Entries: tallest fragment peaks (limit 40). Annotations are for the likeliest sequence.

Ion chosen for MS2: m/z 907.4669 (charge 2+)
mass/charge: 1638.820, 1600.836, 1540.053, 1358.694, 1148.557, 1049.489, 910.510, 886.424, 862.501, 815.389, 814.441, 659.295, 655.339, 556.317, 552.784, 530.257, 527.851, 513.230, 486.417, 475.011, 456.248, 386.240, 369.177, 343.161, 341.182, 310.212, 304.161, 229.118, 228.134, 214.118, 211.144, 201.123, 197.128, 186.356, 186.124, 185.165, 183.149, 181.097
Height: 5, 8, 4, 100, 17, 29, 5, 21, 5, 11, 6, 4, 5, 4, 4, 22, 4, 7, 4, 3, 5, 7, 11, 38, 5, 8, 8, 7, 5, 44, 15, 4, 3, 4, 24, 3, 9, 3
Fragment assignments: 183.149 is LP-CO internal, 186.124 is a2+, 201.123 is VE-CO internal, 211.144 is LP internal, 214.118 is b2+, 228.134 is AGV internal, 229.118 is VE internal, 304.161 is y2+, 310.212 is PLV internal, 343.161 is b3+, 456.248 is b4+, 513.230 is y4-NH3+, 530.257 is y4+, 659.295 is y5+, 815.389 is y7+, 886.424 is y8+, 910.510 is b8-H2O+, 1049.489 is y9+, 1148.557 is y10+, 1358.694 is y12+
ID: NVELPLVYAGVEPEER, confident
Mods: none | Precursor error: -3.6 ppm | Matched intensity: 81% | Bond coverage: 10 of 15 | Taxon: Chlorobaculum tepidum | Measured neutral mass: 1812.919 Da

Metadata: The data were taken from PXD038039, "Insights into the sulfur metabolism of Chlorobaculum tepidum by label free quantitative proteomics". Sample from Chlorobaculum tepidum TLS. Sample details: material: whole cell lysate; time: 20 hours post incubation. The proteins were cleaved with trypsin. MS2 fragmentation method: HCD.